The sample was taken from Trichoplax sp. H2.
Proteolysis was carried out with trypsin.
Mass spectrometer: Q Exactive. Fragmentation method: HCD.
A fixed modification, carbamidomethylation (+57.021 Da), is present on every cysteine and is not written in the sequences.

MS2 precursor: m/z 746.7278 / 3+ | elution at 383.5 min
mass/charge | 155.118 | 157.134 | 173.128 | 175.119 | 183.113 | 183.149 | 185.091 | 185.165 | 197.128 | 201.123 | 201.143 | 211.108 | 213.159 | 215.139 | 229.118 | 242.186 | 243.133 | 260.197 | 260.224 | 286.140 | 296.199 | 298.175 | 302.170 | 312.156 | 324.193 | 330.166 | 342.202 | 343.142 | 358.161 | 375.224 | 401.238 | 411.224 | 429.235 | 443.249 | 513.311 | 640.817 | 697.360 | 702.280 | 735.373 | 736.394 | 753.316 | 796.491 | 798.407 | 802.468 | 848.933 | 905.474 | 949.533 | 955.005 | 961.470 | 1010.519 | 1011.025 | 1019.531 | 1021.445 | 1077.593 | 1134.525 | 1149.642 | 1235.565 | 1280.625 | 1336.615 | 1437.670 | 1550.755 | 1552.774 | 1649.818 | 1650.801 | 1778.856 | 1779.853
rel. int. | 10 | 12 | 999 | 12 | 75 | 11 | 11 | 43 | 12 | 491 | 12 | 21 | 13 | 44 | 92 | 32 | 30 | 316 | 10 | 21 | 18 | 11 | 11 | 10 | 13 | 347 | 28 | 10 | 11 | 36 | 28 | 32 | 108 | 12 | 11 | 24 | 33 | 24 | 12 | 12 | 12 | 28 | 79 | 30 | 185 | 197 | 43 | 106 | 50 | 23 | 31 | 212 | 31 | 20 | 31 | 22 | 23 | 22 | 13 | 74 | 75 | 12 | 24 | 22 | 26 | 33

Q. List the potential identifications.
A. {"SIEVITTTLYRPESCLDIK": "99%"}

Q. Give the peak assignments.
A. y2 260.20, y3 375.22, y6 735.37, y8 961.47, y10 1280.63, y10^2 640.82, y11^2 697.36, y13^2 798.41, y14^2 848.93, y15^2 905.47, y16^2 955.01, y17^2 1019.53, b2 201.12, b3 330.17, b4 429.24, y2-18 242.19, y17-18^2 1010.52, y17-17^2 1011.03, b2-18 183.11, b3-18 312.16, b4-18 411.22, a2 173.13, a3 302.17, a4 401.24, int. VI-28 185.17, int. IT-18 197.13, int. EV-18 211.11, int. VI 213.16, int. IT 215.14, int. EV 229.12, int. IE 243.13, int. IEV-18 324.19, int. IEV 342.20, int. EVIT 443.25, int. PESCLD 702.28

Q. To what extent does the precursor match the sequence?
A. Calc. m/z 746.7277, error +0.1 ppm.